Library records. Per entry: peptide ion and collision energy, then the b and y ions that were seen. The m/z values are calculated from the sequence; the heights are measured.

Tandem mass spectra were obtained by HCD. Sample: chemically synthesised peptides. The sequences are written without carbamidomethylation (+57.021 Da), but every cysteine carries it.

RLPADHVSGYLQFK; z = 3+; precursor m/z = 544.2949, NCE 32
[147.113, 9%] "y1"|[270.192, 3%] "b2"|
[294.181, 16%] "y2"|[345.688, 90%] "b6^2+"|
[395.222, 14%] "b7^2+"|[422.240, 8%] "y3"|
[438.282, 4%] "b4"|[438.738, 10%] "b8^2+"|
[467.249, 18%] "b9^2+"|[539.788, 6%] "y9^2+"|
[548.780, 24%] "b10^2+"|[553.309, 100%] "b5"|
[605.322, 13%] "b11^2+"|[669.352, 8%] "b12^2+"|
[681.346, 2%] "y12^2+"|[690.368, 36%] "b6"|
[698.387, 3%] "y5"|[755.409, 14%] "y6"|
[789.437, 2%] "b7"|[842.441, 70%] "y7"|
[933.490, 1%] "b9"|[941.509, 16%] "y8"|
[1209.637, 2%] "b11"

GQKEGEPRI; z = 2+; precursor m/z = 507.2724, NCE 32
[186.087, 25%] "b2"|[314.182, 4%] "b3"|
[385.256, 66%] "y3"|[414.732, 51%] "y7^2+"|
[441.725, 3%] "b8^2+"|[443.225, 13%] "b4"|
[500.246, 2%] "b5"|[514.298, 4%] "y4"|
[571.320, 66%] "y5"|[629.289, 8%] "b6"|
[700.362, 100%] "y6"|[828.457, 63%] "y7"

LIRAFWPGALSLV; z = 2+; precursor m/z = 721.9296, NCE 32
[118.086, 6%] "y1"|[227.175, 4%] "b2"|
[231.170, 53%] "y2"|[318.202, 8%] "y3"|
[383.277, 10%] "b3"|[394.234, 9%] "b6^2+"|
[431.286, 3%] "y4"|[442.761, 16%] "b7^2+"|
[454.314, 5%] "b4"|[471.271, 44%] "b8^2+"|
[506.790, 71%] "b9^2+"|[563.332, 7%] "b10^2+"|
[601.382, 28%] "b5"|[606.848, 11%] "b11^2+"|
[656.398, 21%] "y7"|[787.461, 100%] "b6"|
[842.477, 2%] "y8"|[884.514, 2%] "b7"|
[941.536, 24%] "b8"|[1012.573, 55%] "b9"|
[1125.657, 19%] "b10"|[1212.689, 27%] "b11"|
[1216.684, 2%] "y11"|[1325.773, 2%] "b12"

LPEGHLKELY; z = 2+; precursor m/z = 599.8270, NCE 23
[182.081, 19%] "y1"|[211.144, 6%] "b2"|
[295.165, 13%] "y2"|[340.187, 5%] "b3"|
[397.208, 2%] "b4"|[424.208, 2%] "y3"|
[452.748, 21%] "b8^2+"|[494.759, 5%] "y8^2+"|
[509.290, 100%] "b9^2+"|[534.267, 8%] "b5"|
[543.285, 91%] "y9^2+"|[552.303, 7%] "y4"|
[647.351, 8%] "b6"|[665.387, 4%] "y5"|
[775.446, 7%] "b7"|[802.446, 4%] "y6"|
[859.467, 8%] "y7"|[904.489, 15%] "b8"|
[988.510, 10%] "y8"|[1017.573, 13%] "b9"|
[1085.563, 6%] "y9"

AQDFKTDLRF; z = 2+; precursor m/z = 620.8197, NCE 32
[166.086, 76%] "y1"|[200.103, 37%] "b2"|
[315.130, 40%] "b3"|[322.187, 11%] "y2"|
[390.224, 9%] "y6^2+"|[435.271, 100%] "y3"|
[463.758, 8%] "y7^2+"|[521.272, 13%] "y8^2+"|
[550.298, 14%] "y4"|[585.301, 9%] "y9^2+"|
[590.293, 8%] "b5"|[651.346, 56%] "y5"|
[779.441, 50%] "y6"|[806.368, 23%] "b7"|
[926.509, 36%] "y7"|[1041.536, 68%] "y8"

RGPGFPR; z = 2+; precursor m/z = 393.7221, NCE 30
[175.119, 45%] "y1"|[214.130, 8%] "b2"|
[272.172, 16%] "y2"|[287.161, 19%] "y5^2+"|
[315.672, 3%] "y6^2+"|[368.204, 25%] "b4"|
[419.240, 4%] "y3"|[476.262, 13%] "y4"|
[515.273, 100%] "b5"|[573.314, 49%] "y5"|
[612.325, 19%] "b6"|[630.336, 96%] "y6"

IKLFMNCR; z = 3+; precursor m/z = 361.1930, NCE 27
[175.119, 16%] "y1"|[225.100, 2%] "y3^2+"|
[242.186, 13%] "b2"|[335.150, 41%] "y2"|
[355.270, 4%] "b3"|[449.193, 100%] "y3"|
[484.744, 36%] "y7^2+"|[502.339, 7%] "b4"|
[580.233, 31%] "y4"|[633.379, 2%] "b5"|
[727.301, 46%] "y5"|[840.385, 23%] "y6"

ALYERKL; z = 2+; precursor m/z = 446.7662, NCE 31
[132.102, 2%] "y1"|[185.128, 11%] "b2"|
[260.197, 2%] "y2"|[354.706, 17%] "y5^2+"|
[411.248, 10%] "y6^2+"|[416.298, 9%] "y3"|
[545.341, 23%] "y4"|[708.404, 100%] "y5"|
[821.488, 8%] "y6"

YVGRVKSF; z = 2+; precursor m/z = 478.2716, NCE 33
[166.086, 24%] "y1"|[253.118, 20%] "y2"|
[263.139, 8%] "b2"|[347.206, 1%] "y6^2+"|
[352.216, 2%] "b6^2+"|[381.213, 3%] "y3"|
[395.732, 17%] "b7^2+"|[396.740, 7%] "y7^2+"|
[476.262, 7%] "b4"|[575.330, 3%] "b5"|
[636.383, 1%] "y5"|[693.404, 100%] "y6"|
[703.425, 33%] "b6"|[790.457, 4%] "b7"|
[792.473, 39%] "y7"